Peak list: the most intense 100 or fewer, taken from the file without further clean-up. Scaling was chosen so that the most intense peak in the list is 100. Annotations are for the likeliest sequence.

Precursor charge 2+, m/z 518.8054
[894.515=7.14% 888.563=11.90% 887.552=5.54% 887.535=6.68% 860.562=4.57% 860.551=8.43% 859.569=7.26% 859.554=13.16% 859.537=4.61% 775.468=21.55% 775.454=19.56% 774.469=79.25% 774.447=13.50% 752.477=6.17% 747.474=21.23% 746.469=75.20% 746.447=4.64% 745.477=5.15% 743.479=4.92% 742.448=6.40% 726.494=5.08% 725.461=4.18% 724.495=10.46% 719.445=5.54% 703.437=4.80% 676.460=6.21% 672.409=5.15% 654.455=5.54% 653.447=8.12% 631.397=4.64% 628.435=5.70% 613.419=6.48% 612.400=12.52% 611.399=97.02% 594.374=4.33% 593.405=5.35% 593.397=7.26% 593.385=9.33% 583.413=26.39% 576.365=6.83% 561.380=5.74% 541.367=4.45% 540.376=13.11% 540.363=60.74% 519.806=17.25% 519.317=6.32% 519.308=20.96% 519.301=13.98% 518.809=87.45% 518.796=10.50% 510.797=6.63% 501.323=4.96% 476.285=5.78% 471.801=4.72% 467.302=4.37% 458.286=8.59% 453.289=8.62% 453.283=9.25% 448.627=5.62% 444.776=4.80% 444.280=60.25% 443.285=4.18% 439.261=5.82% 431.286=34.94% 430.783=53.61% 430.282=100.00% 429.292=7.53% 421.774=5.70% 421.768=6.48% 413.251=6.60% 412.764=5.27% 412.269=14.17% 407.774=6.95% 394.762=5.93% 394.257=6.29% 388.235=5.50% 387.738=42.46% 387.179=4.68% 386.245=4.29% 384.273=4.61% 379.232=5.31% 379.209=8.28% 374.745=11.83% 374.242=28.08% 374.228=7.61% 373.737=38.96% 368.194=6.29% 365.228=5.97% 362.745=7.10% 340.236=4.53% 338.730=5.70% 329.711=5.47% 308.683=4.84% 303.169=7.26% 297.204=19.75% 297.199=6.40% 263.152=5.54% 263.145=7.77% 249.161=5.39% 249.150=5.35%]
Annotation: y2 (263.145), y7 (894.515), b4 (412.269), b5 (540.363), b6 (611.399), b7 (774.469), b7 2+ (387.738), b8 (887.552), b8 2+ (444.280), y7-NH3 2+ (439.261), b4-H2O (394.257), b6-H2O (593.385), b6-NH3 (594.374), b6-H2O 2+ (297.199), a4 (384.273), a7 (746.469), a8 (859.554), p 2+ (518.809), p 2+ 13C (519.308), p 2+ 13C2 (519.806), b5 13C (541.367), b6 13C (612.400), a7 13C (747.474), b7 13C (775.468), a8 13C (860.551), a8 13C (860.562)
What it could be:
1. AARLKAYLM: secure, 99%
Modified residues: none
Chemical formula: C47H81N13O11S
Calculated monoisotopic mass: 1035.5899 Da
Precursor error: +6.1 ppm
Matched intensity: 48%
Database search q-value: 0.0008
Protein match: Betaine--homocysteine S-methyltransferase 1 (Bhmt, O35490)
Protein positions: 237-245
Stretches of unproven order: R3-L4

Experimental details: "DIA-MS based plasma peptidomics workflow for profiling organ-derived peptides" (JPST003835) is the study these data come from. The specimen is from Mus musculus. Conditions of this sample: material: liver; extract: endogenous peptide extract. Peptides analyzed as is, no protease digest. Mass spectrometer: timsTOF HT.